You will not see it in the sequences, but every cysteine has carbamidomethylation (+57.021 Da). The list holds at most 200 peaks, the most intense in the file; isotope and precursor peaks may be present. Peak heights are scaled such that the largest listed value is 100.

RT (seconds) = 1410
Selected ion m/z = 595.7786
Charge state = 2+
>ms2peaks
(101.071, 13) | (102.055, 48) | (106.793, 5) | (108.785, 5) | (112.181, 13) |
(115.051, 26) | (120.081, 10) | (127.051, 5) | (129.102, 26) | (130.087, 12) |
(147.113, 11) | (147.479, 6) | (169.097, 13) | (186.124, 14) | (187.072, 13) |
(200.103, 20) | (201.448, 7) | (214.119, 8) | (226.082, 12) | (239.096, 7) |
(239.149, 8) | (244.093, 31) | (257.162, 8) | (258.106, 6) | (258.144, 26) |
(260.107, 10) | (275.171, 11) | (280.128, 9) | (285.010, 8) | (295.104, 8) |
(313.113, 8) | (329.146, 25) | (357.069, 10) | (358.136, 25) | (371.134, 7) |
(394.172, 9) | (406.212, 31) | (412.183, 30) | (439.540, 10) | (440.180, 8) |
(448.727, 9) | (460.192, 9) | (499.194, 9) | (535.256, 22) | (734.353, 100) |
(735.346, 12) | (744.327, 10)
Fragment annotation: 147.113 (y1+ +K) | 275.171 (y2+ +Q) | 406.212 (y3+ +M) | 535.256 (y4+ +E) | 734.353 (y6+ +AQ) | 115.051 (b2+ +GG) | 244.093 (b3+ +E) | 358.136 (b4+ +N) | 129.102 (y1-H2O+) | 130.087 (y1-NH3+) | 257.162 (y2-H2O+) | 258.144 (y2-NH3+) | 226.082 (b3-H2O+) | 440.180 (b5-NH3+) | 186.124 (int(NV-CO)) | 187.072 (int(GE)) | 200.103 (int(AQ)) | 214.119 (int(NV)) | 260.107 (int(MQ)) | 329.146 (int(AQE)) | 101.071 (Imm-Q) | 102.055 (Imm-E)
First choice: GGENVAQEMQK
Confidence: 99%
Elemental formula: C47H79N15O19S; Theoretical neutral mass: 1189.5397 Da; Precursor error: +2.4 ppm; Order taken from the database: A6-Q7

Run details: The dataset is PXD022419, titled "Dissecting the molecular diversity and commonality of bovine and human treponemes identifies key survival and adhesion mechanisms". Experimental condition: organism: Treponema pedis; material: cell pellet. Digestion was done with trypsin. The peptides were measured on Q Exactive.